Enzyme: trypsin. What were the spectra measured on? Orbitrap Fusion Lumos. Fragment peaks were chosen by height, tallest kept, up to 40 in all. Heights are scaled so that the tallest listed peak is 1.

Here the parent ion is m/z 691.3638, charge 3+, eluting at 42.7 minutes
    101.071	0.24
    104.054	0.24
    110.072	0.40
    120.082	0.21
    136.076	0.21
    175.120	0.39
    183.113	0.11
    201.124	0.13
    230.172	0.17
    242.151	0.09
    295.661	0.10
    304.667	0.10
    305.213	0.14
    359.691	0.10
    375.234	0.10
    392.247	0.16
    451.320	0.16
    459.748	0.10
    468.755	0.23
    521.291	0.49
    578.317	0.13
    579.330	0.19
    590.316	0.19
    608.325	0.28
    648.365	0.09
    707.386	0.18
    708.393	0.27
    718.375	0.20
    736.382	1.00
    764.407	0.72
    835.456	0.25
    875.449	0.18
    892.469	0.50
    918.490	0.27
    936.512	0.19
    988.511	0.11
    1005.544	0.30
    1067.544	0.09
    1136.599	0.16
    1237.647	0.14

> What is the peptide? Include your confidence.
* (tmtpro)-SESQVTMLQGQGFSLR - 0.99

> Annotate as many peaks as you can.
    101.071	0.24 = Imm-Q
    104.054	0.24 = Imm-M
    110.072	0.40 = n/a
    120.082	0.21 = Imm-F
    136.076	0.21 = n/a
    175.120	0.39 = y1
    183.113	0.11 = internal VT-H2O
    201.124	0.13 = internal VT
    230.172	0.17 = n/a
    242.151	0.09 = internal LQ
    295.661	0.10 = n/a
    304.667	0.10 = n/a
    305.213	0.14 = n/a
    359.691	0.10 = n/a
    375.234	0.10 = y3
    392.247	0.16 = b1
    451.320	0.16 = n/a
    459.748	0.10 = n/a
    468.755	0.23 = n/a
    521.291	0.49 = b2
    578.317	0.13 = n/a
    579.330	0.19 = y5
    590.316	0.19 = b3-H2O
    608.325	0.28 = b3
    648.365	0.09 = n/a
    707.386	0.18 = y6
    708.393	0.27 = a4
    718.375	0.20 = b4-H2O
    736.382	1.00 = b4
    764.407	0.72 = y7
    835.456	0.25 = b5
    875.449	0.18 = y8-NH3
    892.469	0.50 = y8
    918.490	0.27 = b6-H2O
    936.512	0.19 = b6
    988.511	0.11 = y9-NH3
    1005.544	0.30 = y9
    1067.544	0.09 = b7
    1136.599	0.16 = y10
    1237.647	0.14 = y11